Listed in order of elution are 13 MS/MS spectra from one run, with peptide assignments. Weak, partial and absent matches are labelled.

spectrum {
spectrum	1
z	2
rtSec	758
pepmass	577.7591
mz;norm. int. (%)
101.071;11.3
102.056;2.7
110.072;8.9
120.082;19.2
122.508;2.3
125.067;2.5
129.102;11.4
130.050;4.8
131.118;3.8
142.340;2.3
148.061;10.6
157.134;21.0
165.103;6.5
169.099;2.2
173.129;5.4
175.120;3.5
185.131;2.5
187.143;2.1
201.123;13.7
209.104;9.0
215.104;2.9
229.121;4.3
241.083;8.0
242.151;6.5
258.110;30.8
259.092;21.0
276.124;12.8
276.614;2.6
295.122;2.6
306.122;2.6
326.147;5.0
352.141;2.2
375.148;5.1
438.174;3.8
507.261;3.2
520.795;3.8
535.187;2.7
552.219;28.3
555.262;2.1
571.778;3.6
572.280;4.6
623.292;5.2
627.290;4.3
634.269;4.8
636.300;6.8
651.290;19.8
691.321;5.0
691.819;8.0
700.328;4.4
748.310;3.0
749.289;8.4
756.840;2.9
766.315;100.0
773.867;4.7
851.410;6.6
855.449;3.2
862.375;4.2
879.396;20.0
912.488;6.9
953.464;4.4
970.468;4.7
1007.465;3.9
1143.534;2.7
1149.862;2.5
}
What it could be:
1. HADNNVDIQE | 0.99
Explained intensity: 68%; Cleavages seen: 7 of 9; Neutral mass: 1153.504 Da
What each peak is:
101.071,immonium Q
102.056,immonium E
110.072,immonium H
130.050,y1-H2O
148.061,y1
201.123,DI-CO internal
209.104,b2
215.104,VD internal
229.121,DI internal
242.151,IQ internal
258.110,y2-H2O
259.092,y2-NH3
276.124,y2
276.614,b5(2+)
306.122,b3-H2O
326.147,b6(2+)
375.148,b7-NH3(2+)
438.174,b4
535.187,b5-NH3
552.219,b5
623.292,a6
634.269,b6-NH3
651.290,b6
748.310,b7-H2O
749.289,b7-NH3
766.315,b7
851.410,a8
862.375,b8-NH3
879.396,b8
1007.465,b9

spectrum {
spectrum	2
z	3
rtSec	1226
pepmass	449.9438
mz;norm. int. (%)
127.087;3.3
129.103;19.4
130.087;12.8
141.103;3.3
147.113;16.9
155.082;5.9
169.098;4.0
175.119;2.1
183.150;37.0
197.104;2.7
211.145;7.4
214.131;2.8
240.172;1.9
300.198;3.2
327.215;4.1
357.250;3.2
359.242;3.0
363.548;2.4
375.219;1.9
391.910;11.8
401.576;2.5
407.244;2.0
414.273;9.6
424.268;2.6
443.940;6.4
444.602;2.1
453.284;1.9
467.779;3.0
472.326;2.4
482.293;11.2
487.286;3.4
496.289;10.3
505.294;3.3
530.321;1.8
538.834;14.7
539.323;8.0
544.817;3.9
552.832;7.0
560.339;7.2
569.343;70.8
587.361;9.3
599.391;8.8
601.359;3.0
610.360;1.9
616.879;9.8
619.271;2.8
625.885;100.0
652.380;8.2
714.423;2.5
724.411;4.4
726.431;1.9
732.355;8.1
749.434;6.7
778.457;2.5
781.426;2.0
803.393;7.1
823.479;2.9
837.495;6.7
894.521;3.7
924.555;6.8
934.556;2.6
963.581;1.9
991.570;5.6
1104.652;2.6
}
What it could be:
1. PLGRPLDGKGPIK | 0.99
Explained intensity: 72%; Cleavages seen: 9 of 12; Neutral mass: 1346.810 Da
What each peak is:
127.087,GP-CO internal
129.103,y1-H2O
130.087,y1-NH3
147.113,y1
155.082,GP internal
183.150,a2
211.145,b2
214.131,GR internal
240.172,a3
300.198,y6(2+)
327.215,LGR internal
357.250,y3
375.219,b7(2+)
407.244,b4-NH3
414.273,y4
424.268,b4
443.940,parent-H2O(3+)
467.779,b9(2+)
487.286,b10-H2O(2+)
496.289,b10(2+)
544.817,b11(2+)
560.339,y11-H2O(2+)
569.343,y11(2+)
599.391,y6
601.359,b12(2+)
616.879,y12-H2O(2+)
625.885,y12(2+)
714.423,y7
749.434,b7
924.555,y9
934.556,b9
963.581,a10
991.570,b10

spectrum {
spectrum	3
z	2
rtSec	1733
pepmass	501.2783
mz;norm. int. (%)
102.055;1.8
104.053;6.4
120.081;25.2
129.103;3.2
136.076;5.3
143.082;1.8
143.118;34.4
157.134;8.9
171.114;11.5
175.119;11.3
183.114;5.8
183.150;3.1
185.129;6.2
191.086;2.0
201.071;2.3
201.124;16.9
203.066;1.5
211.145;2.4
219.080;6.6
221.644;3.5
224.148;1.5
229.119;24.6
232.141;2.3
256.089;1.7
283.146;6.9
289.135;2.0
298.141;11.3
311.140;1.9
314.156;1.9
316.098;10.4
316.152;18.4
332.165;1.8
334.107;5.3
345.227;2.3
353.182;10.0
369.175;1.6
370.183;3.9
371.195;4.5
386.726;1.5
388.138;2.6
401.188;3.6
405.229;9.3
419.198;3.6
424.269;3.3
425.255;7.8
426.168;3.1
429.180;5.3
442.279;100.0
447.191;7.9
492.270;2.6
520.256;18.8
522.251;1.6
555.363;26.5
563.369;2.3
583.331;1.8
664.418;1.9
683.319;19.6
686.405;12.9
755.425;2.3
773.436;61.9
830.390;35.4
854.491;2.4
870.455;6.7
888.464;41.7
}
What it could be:
1. IDSMIPIGR | 0.99
Explained intensity: 70%; Cleavages seen: 8 of 8; Neutral mass: 1000.542 Da
What each peak is:
104.053,immonium M
143.118,IG-CO internal
171.114,IG internal
175.119,y1
183.150,IP-CO internal
191.086,SM-CO internal
201.071,SM-H2O internal
201.124,a2
203.066,DS internal
211.145,IP internal
219.080,SM internal
221.644,y4(2+)
229.119,b2
232.141,y2
298.141,b3-H2O
314.156,SMI-H2O internal
316.098,DSM-H2O internal
316.152,b3
332.165,SMI internal
334.107,DSM internal
345.227,y3
419.198,a4
424.269,y4-H2O
425.255,y4-NH3
429.180,b4-H2O
442.279,y4
447.191,b4
492.270,parent-H2O(2+)
555.363,y5
686.405,y6
755.425,y7-H2O
773.436,y7
870.455,y8-H2O
888.464,y8

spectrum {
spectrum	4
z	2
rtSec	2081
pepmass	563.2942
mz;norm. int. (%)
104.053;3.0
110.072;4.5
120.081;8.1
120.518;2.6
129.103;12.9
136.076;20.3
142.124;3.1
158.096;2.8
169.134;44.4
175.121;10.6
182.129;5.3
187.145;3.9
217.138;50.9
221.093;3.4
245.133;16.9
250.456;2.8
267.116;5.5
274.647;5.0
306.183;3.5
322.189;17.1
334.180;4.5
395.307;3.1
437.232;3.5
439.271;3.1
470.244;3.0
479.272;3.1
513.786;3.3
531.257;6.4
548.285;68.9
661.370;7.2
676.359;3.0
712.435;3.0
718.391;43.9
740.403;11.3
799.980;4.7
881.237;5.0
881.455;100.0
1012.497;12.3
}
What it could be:
1. LMYGIPEFR | 0.99
Explained intensity: 73%; Cleavages seen: 7 of 8; Neutral mass: 1124.574 Da
What each peak is:
104.053,immonium M
120.081,immonium F
136.076,immonium Y
175.121,y1
217.138,a2
221.093,YG internal
245.133,b2
274.647,y4(2+)
322.189,y2
334.180,YGI internal
531.257,y4-NH3
548.285,y4
661.370,y5
718.391,y6
881.455,y7
1012.497,y8

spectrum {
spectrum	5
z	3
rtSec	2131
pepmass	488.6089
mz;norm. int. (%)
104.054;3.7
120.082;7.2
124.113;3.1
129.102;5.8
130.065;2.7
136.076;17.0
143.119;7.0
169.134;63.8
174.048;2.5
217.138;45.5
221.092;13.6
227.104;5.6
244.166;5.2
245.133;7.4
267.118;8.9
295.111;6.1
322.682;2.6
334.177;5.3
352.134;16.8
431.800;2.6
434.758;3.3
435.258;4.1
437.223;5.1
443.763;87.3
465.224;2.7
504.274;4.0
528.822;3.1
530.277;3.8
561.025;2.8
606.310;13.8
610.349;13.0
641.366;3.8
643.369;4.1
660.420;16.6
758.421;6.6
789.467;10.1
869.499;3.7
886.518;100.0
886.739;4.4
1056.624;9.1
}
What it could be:
1. LMYGIPEFRLPK | 0.99
Explained intensity: 76%; Cleavages seen: 7 of 11; Neutral mass: 1462.805 Da
What each peak is:
104.054,immonium M
120.082,immonium F
129.102,y1-H2O
136.076,immonium Y
217.138,a2
221.092,YG internal
227.104,PE internal
244.166,y2
245.133,b2
267.118,MY-CO internal
295.111,MY internal
334.177,YGI internal
352.134,MYG internal
434.758,y7-H2O(2+)
437.223,a4
443.763,y7(2+)
465.224,b4
528.822,y9(2+)
530.277,PEFR internal
610.349,y10(2+)
660.420,y5
789.467,y6
869.499,y7-NH3
886.518,y7
1056.624,y9

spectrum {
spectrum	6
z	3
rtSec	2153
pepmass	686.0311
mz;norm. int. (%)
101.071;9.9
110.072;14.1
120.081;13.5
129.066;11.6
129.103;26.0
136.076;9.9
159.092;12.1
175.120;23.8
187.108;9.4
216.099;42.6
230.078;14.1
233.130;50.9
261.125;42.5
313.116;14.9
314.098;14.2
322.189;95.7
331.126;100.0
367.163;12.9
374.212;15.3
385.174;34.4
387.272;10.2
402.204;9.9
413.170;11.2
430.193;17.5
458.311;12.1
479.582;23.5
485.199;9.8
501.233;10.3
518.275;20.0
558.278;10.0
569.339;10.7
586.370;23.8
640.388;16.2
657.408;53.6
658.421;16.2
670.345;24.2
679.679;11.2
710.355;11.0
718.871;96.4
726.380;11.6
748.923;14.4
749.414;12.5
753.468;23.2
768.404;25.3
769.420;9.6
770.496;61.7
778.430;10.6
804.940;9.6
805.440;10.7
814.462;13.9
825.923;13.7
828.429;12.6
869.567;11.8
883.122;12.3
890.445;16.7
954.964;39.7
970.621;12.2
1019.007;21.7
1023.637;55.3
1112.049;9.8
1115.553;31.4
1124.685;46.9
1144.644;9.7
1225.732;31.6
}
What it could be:
1. TNDVAGDGTTTAT(-h2o)VLAQAIVR | 0.55
2. TNDVAGDGTTT(-h2o)ATVLAQAIVR | 0.20
3. other | 0.25
Neutral mass: 2055.071 Da
What each peak is (top candidate):
101.071,immonium Q
129.066,AG internal
175.120,y1
216.099,b2
230.078,ND internal
313.116,b3-H2O
314.098,b3-NH3
331.126,b3
387.272,y3
413.170,b4-NH3
430.193,b4
458.311,y4
501.233,b5
569.339,y5-NH3
586.370,y5
657.408,y6
753.468,y7-NH3
769.420,y16-H2O(2+)
770.496,y7
778.430,y16(2+)
804.940,y17-H2O(2+)
805.440,y17-NH3(2+)
869.567,y8
1023.637,y10
1124.685,y11
1225.732,y12

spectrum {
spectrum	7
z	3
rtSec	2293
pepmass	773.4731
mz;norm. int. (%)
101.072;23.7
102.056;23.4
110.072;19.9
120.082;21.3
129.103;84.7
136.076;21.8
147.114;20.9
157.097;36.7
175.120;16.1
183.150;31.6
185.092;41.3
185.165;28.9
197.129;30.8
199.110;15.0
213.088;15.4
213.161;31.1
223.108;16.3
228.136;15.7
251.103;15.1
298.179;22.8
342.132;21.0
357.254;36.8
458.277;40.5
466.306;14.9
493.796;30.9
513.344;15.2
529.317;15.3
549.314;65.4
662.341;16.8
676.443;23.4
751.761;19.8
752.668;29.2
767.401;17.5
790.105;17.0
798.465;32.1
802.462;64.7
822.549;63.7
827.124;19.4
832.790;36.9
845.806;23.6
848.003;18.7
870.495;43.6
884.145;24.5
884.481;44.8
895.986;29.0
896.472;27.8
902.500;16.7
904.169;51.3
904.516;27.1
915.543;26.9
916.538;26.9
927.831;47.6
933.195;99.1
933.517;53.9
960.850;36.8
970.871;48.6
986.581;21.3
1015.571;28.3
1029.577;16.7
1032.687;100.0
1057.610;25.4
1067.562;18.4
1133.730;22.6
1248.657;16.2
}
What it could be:
1. GVAAHLPGVIAAQTPLPVIGVPIK | 0.99
Explained intensity: 38%; Cleavages seen: 13 of 23; Neutral mass: 2317.397 Da
What each peak is:
101.072,immonium Q
110.072,immonium H
129.103,a2
147.114,y1
157.097,b2
228.136,b3
357.254,y3
458.277,b10(2+)
466.306,PVIGV internal
493.796,b11(2+)
513.344,y5
529.317,b12(2+)
549.314,b6
802.462,b9
822.549,y8
915.543,b10
916.538,b10 M+1
986.581,b11
1032.687,y10
1057.610,b12
1133.730,y11

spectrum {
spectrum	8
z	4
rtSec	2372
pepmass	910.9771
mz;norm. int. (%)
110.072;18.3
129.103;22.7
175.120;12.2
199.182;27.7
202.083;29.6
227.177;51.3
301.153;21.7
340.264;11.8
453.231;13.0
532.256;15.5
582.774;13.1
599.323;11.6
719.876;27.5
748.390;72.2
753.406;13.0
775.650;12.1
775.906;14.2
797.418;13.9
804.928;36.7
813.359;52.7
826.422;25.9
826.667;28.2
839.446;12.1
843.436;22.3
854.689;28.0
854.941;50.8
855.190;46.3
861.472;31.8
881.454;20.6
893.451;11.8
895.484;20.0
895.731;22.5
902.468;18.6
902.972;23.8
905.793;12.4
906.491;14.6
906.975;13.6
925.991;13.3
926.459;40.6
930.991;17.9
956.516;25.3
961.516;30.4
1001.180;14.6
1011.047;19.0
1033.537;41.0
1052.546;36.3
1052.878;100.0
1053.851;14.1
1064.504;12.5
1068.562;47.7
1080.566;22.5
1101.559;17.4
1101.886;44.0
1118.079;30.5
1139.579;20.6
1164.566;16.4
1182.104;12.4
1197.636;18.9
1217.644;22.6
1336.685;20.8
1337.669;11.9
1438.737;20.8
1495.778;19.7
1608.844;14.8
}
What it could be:
1. LLIMGPPGAGKGTQAEMLVKELQITHISTGDMFR isolated at M+1 | 0.20
2. LLIMGPPGAGKGTQ(deam)AEMLVKELQITHISTGDMFR | 0.20
3. LLIMGPPGAGKGTQAEMLVKELQ(deam)ITHISTGDMFR | 0.15
4. other | 0.45
Neutral mass: 3639.879 Da (M+1 peak)
What each peak is (top candidate):
110.072,immonium H
175.120,y1
199.182,a2
227.177,b2
340.264,b3
453.231,y3
532.256,y9(2+)
582.774,y10(2+)
813.359,y7
906.491,parent-NH3(4+)
1164.566,y10

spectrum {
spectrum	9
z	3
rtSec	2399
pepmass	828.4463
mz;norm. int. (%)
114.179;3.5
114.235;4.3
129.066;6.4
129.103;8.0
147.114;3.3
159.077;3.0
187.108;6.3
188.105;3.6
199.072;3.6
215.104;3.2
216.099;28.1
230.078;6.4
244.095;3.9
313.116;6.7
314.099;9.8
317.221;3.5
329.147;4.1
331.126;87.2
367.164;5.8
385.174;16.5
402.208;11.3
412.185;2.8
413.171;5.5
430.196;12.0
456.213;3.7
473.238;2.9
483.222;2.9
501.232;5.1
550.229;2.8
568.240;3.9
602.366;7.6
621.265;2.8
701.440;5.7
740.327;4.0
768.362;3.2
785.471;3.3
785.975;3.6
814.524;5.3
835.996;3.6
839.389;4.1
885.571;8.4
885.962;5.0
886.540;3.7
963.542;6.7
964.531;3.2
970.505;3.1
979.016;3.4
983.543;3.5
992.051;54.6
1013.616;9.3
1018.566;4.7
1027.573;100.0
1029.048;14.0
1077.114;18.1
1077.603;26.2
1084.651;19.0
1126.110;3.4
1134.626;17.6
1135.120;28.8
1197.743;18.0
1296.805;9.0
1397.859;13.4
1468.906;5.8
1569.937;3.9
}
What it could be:
1. TNDVAGDGT(-h2o)TTATVLAQAIVREGLK | 0.50
2. TNDVAGD(-h2o)GTTTATVLAQAIVREGLK | 0.35
3. TNDVAGDGTT(-h2o)TATVLAQAIVREGLK | 0.05
Neutral mass: 2482.317 Da
What each peak is (top candidate):
129.066,AG internal
129.103,y1-H2O
147.114,y1
187.108,DV-CO internal
188.105,a2
199.072,b2-NH3
215.104,DV internal
216.099,b2
230.078,ND internal
244.095,AGD internal
313.116,b3-H2O
314.099,b3-NH3
317.221,y3
329.147,NDV internal
331.126,b3
412.185,b4-H2O
413.171,b4-NH3
430.196,b4
473.238,a5
483.222,b5-H2O
501.232,b5
602.366,y5
701.440,y6
785.471,y15(2+)
785.975,y15(2+) M+1
814.524,y7
835.996,y16(2+)
885.571,y8
963.542,y19(2+)
983.543,y20-NH3(2+)
992.051,y20(2+)
1013.616,y9
1018.566,y21-H2O(2+)
1027.573,y21(2+)
1077.114,y22(2+)
1084.651,y10
1126.110,y23-NH3(2+)
1134.626,y23(2+)
1135.120,y23(2+) M+1
1197.743,y11
1296.805,y12
1397.859,y13
1468.906,y14
1569.937,y15

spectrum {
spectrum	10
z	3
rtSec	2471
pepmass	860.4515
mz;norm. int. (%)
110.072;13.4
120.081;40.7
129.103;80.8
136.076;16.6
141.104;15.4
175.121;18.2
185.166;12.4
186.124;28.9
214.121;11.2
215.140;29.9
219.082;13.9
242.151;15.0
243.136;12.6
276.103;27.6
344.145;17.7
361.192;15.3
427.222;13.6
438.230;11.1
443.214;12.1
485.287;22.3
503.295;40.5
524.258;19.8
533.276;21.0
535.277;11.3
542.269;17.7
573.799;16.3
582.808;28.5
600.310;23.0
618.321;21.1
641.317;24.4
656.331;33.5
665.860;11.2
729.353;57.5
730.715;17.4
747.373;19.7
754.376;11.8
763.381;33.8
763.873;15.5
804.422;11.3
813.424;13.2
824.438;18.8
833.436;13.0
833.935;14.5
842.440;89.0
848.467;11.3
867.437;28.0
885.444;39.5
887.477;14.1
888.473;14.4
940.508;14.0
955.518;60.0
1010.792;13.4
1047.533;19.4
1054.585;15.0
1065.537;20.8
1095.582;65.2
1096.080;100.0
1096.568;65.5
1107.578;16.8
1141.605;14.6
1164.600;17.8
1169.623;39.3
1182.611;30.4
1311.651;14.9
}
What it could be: no confident match
Neutral mass: 2578.333 Da

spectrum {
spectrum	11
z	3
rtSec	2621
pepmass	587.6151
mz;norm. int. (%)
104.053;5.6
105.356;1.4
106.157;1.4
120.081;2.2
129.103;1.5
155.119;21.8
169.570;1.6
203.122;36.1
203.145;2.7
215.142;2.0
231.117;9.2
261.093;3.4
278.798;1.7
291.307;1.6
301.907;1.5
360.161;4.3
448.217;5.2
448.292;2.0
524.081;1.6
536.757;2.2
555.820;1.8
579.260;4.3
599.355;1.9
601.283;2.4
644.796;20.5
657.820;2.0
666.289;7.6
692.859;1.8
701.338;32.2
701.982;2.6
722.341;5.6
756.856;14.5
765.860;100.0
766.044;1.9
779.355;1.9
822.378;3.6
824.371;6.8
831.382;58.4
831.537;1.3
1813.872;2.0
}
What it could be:
1. VMEISELLSASMGRES plus a sodium ion in place of a proton (+21.982 Da), site not determined | 0.45
2. VMELSELLSASMGRES + a sodium ion in place of a proton (+21.982 Da) (site open) | 0.45
Neutral mass: 1759.823 Da
What each peak is (top candidate):
104.053,immonium M
203.122,a2
231.117,b2
261.093,ME internal
360.161,b3
448.217,y4
579.260,y5
601.283,y11(2+)
644.796,y12(2+)
666.289,y6
701.338,y13(2+)
756.856,y14-H2O(2+)
765.860,y14(2+)
822.378,y15-H2O(2+)
831.382,y15(2+)

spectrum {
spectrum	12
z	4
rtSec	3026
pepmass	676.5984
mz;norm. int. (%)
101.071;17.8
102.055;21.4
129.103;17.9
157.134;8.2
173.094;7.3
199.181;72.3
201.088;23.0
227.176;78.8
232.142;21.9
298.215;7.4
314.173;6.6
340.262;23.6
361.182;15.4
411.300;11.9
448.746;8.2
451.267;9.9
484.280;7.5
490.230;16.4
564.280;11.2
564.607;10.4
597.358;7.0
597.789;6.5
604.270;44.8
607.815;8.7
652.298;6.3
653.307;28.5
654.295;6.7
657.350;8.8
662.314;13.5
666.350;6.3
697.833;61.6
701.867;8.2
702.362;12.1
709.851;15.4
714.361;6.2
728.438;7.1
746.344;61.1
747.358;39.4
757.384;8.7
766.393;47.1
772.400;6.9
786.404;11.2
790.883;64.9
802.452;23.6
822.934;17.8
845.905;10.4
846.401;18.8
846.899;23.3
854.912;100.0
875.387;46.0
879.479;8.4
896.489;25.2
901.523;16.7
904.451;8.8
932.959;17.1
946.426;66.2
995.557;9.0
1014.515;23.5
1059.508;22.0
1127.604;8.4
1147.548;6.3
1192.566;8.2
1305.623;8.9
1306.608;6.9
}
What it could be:
1. ILLAGEGGQGVQSVAEILAEAANEEGR with a sodium ion in place of a proton (+21.982 Da) (unlocalised) | 0.45
2. ILLAGEGGQGVQSVAEIIAEAANEEGR + a sodium ion in place of a proton (+21.982 Da) (site open) | 0.45
Neutral mass: 2702.364 Da
What each peak is (top candidate):
101.071,immonium Q
102.055,immonium E
173.094,AE-CO internal
199.181,a2
201.088,AE internal
227.176,b2
232.142,y2
298.215,LLA internal
314.173,LAE internal
340.262,b3
361.182,y3
411.300,b4
490.230,y4
597.358,b6
604.270,y5
653.307,y12-H2O(2+)
662.314,y12(2+)
697.833,y13(2+)
746.344,y7
747.358,y14(2+)
790.883,y15(2+)
845.905,y16-H2O(2+)
846.401,y16-NH3(2+)
846.899,y16-NH3(2+) M+1
854.912,y16(2+)
875.387,y8
896.489,b10
904.451,y17(2+)
932.959,y18(2+)
946.426,y9
995.557,b11
1059.508,y10
1305.623,y12-H2O
1306.608,y12-NH3

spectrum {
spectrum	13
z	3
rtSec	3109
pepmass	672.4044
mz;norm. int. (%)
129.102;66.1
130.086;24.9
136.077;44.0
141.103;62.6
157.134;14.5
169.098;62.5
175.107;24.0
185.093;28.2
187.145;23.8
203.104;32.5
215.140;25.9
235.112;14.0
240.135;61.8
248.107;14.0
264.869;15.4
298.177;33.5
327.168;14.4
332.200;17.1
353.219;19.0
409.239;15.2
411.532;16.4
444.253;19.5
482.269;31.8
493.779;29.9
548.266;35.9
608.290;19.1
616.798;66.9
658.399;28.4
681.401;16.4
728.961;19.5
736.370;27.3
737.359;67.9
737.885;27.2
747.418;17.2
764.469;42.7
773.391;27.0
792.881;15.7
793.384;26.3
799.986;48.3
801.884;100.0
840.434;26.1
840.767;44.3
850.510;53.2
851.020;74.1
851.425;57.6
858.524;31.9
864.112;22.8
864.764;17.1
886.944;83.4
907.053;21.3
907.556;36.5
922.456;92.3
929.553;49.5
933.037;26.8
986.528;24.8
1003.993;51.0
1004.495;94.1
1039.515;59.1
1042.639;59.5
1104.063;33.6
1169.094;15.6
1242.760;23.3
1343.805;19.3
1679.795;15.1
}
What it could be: no peptide assigned
Neutral mass: 2014.191 Da

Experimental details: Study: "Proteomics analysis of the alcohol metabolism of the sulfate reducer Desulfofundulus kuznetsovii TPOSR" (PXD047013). In terms of species, the sample is from Desulfofundulus sp. TPOSR. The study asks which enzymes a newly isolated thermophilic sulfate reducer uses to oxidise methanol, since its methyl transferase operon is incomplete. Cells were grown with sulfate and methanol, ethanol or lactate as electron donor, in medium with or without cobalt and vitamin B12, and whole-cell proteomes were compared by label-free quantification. Experimental condition: strain: TPOSR (DSM 110707); genome: GCF_011393055.1; material: cells; treatment: lactate (20 mM) as electron donor; time: mid-exponential phase. The proteins had been digested by trypsin. Spectra were acquired by HCD fragmentation; the instrument was Orbitrap Exploris 480.